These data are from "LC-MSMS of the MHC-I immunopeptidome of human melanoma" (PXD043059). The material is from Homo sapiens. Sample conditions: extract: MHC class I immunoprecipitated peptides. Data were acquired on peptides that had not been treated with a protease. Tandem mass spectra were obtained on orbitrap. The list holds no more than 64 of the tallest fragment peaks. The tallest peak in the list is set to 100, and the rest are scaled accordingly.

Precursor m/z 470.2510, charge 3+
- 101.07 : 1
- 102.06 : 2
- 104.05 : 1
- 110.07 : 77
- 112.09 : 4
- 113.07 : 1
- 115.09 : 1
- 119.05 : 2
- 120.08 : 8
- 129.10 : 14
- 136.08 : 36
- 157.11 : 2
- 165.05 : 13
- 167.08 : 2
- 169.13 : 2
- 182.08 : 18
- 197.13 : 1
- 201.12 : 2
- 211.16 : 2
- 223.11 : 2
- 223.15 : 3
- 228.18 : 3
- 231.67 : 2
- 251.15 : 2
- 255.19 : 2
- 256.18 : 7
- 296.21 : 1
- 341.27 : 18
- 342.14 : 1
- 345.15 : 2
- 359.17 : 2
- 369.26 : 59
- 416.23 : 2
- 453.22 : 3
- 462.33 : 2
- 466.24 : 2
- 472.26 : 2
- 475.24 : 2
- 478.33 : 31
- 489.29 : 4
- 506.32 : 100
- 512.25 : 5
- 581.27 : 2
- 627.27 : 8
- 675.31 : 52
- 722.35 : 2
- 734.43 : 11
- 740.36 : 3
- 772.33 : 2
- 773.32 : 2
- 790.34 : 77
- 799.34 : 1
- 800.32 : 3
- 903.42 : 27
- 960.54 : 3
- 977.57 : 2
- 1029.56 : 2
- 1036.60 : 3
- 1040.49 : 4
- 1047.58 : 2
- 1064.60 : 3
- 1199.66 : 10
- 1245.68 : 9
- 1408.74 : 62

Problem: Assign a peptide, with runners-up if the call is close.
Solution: RVLHIDSRSYY [firm, 99%]

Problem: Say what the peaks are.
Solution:
- y1, 182.08
- y2, 345.15
- y5, 675.31
- y6, 790.34
- y7, 903.42
- y8, 1040.49
- b2, 256.18
- b3, 369.26
- b4, 506.32
- b6, 734.43
- b8, 977.57
- b8 2+, 489.29
- b9, 1064.60
- y6-H2O, 772.33
- y6-NH3, 773.32
- b8-NH3, 960.54
- b9-NH3, 1047.58
- a2, 228.18
- a3, 341.27
- a4, 478.33
- a9, 1036.60
- precursor, 1408.74
- int LH-CO, 223.15
- int LH, 251.15
- int DSR, 359.17
- int IDSR, 472.26
- imm(H), 110.07
- imm(R-NH3), 112.09
- imm(Y), 136.08

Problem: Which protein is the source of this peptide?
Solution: Rab proteins geranylgeranyltransferase component A 2 (CHML, P26374), residues 33 to 43.

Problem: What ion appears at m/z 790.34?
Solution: It is y6 at m/z 790.34: the last 6 residues (DSRSYY), charge 1+.

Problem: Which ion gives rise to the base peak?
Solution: m/z 506.32 is b4: the first 4 residues (RVLH), charge 1+.